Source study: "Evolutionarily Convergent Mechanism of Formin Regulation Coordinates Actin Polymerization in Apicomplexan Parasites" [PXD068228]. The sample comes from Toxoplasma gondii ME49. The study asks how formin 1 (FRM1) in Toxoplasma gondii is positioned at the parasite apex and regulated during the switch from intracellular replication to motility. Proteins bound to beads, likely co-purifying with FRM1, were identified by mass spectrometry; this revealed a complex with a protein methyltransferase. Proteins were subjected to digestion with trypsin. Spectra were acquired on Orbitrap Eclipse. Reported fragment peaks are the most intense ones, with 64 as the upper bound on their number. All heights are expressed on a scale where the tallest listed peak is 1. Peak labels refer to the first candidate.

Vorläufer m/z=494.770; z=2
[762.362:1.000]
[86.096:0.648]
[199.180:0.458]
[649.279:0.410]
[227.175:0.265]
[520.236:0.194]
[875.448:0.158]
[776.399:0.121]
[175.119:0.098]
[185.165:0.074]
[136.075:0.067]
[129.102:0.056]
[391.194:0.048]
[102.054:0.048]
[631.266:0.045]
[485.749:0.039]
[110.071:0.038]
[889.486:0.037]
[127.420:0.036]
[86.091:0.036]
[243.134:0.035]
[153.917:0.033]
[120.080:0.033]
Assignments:
762.36,y(6)
86.10,imm L/I
199.18,a(2)
649.28,y(5)
227.18,b(2)
520.24,y(4)
875.45,y(7)
175.12,y(1)
391.19,y(3)
102.05,imm E
631.27,y(5)-H2O
243.13,internal LE
Match: LLLEESER - 0.99
Mods: none
Theoretical neutral mass: 987.5237 Da
Intensity explained: 86%
Cleavages seen: 6 of 7
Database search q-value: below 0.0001
Measured neutral mass: 987.525 Da